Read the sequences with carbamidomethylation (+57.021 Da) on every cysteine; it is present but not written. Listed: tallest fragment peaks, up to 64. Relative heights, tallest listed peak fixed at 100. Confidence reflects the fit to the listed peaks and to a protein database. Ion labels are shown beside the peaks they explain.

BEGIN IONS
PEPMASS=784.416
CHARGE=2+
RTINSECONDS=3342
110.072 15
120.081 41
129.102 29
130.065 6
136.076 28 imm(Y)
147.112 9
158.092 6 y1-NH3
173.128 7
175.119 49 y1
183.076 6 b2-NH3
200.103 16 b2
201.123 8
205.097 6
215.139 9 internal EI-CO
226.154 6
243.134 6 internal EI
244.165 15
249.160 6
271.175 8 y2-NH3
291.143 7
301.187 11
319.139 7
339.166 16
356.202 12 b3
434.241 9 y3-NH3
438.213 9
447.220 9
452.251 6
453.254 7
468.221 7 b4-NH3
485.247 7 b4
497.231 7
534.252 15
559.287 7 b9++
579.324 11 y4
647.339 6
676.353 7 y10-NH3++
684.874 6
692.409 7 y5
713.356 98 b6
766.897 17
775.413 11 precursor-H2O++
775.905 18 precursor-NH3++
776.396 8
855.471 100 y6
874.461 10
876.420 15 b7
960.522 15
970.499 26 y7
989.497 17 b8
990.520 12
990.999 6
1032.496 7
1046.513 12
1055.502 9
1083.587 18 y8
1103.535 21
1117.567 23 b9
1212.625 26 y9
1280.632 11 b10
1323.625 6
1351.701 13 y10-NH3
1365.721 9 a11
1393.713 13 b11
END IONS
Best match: AQREIDYIQYLR
How sure: secure
Lower-ranked matches: none found
Calculated mass: 1566.8154 Da | Matched intensity: 61% | Bond coverage: 10 of 11 | Protein match: Olfactomedin-like protein 1 (OLFML1, Q6UWY5) | Residues: 95-106 | Observed mass: 1566.817 Da

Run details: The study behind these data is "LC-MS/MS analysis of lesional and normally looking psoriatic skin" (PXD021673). The sample comes from Homo sapiens. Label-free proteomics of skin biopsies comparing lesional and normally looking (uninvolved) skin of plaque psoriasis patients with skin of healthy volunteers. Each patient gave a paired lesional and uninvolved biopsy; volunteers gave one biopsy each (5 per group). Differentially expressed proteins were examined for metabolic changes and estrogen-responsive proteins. Experimental condition: material: healthy skin; clinical group: healthy volunteer. Digest: trypsin. Setup: Q Exactive, HCD.